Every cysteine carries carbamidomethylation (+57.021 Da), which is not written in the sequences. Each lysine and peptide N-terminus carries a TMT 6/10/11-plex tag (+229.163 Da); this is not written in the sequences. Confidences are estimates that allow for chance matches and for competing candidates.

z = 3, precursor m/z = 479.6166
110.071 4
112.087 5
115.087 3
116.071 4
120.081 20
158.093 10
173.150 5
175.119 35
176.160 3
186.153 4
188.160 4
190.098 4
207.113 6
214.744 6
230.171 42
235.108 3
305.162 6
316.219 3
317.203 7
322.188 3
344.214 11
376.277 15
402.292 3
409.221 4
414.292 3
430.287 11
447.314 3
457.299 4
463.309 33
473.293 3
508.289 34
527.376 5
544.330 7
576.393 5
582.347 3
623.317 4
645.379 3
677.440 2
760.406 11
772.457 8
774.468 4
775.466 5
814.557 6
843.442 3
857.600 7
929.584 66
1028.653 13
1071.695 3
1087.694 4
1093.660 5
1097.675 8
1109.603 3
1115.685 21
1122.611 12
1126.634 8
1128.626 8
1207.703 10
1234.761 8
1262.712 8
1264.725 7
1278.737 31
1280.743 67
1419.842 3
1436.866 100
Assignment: SINTDTLSK
Est. probability: 90%
PTMs: only the fixed ones
Monoisotopic mass: 1435.8288 Da
Share of listed intensity explained: 19%
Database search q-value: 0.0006
From protein: Protein NEDD1 (NEDD1, Q8NHV4)
Position in protein: 377-385
Organism: Homo sapiens
Precursor neutral mass: 1435.828 Da
Matched peaks:
376.277  y1
463.309  y2
576.393  y3
677.440  y4
317.203  b1
430.287  b2
544.330  b3
645.379  b4
760.406  b5
843.442  b6-18
402.292  a2
230.171  cleaved tag

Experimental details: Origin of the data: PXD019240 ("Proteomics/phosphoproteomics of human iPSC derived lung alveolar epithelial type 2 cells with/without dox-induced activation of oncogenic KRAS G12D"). The sample was taken from Homo sapiens. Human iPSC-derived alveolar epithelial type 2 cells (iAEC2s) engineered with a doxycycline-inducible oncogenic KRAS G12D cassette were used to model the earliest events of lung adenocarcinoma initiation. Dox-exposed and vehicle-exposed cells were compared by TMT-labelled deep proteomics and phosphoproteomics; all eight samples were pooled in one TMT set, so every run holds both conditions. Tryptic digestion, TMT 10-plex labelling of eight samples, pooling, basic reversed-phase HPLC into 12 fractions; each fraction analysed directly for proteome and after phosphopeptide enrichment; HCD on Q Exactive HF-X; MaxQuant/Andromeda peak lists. The sample: strain: iPSC line with NKX2-1 GFP and SFTPC tdTomato reporters; material: iPSC-derived alveolar epithelial type 2 cells; genotype: doxycycline-inducible KRAS G12D in AAVS1; extract: whole proteome; tmt mix: doxycycline vs vehicle. Proteolysis: trypsin. Tandem mass spectra were obtained on Q Exactive HF-X. Processing: isotope clusters collapsed and converted to charge 1; other peaks left as measured.